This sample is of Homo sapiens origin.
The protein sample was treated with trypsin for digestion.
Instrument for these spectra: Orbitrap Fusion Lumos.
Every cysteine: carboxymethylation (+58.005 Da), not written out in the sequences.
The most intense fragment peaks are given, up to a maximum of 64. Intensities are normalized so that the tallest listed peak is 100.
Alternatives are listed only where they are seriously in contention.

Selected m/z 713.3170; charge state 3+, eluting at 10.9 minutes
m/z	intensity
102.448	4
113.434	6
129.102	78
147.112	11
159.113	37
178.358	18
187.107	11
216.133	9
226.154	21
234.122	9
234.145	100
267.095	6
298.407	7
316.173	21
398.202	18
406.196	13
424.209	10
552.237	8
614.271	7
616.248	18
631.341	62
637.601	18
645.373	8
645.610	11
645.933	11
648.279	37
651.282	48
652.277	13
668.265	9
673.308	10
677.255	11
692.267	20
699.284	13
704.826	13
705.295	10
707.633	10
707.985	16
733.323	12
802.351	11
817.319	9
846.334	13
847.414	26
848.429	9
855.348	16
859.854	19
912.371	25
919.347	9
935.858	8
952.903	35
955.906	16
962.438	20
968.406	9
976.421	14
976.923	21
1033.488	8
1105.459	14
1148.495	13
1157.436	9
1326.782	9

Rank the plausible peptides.
SVKNDEESTDADSEPKGDSK
Confidence: 99%
Also possible: none close

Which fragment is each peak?
m/z 147.112: y_1
m/z 234.145: y_2
m/z 406.196: y_4
m/z 631.341: y_6
m/z 316.173: y_6++
m/z 847.414: y_8
m/z 424.209: y_8++
m/z 962.438: y_9
m/z 1033.488: y_10
m/z 1148.495: y_11
m/z 733.323: y_14++
m/z 855.348: y_16++
m/z 912.371: y_17++
m/z 976.421: y_18++
m/z 651.282: y_18+++
m/z 187.107: b_2
m/z 673.308: b_6
m/z 802.351: b_7
m/z 1105.459: b_10
m/z 952.903: b_18++
m/z 129.102: y_1-H2O
m/z 216.133: y_2-H2O
m/z 846.334: y_16-H2O++
m/z 159.113: a_2
m/z 707.633: precursor-NH3+++
m/z 226.154: internal PK
m/z 398.202: internal PKGD
m/z 976.923: y_18++ isotope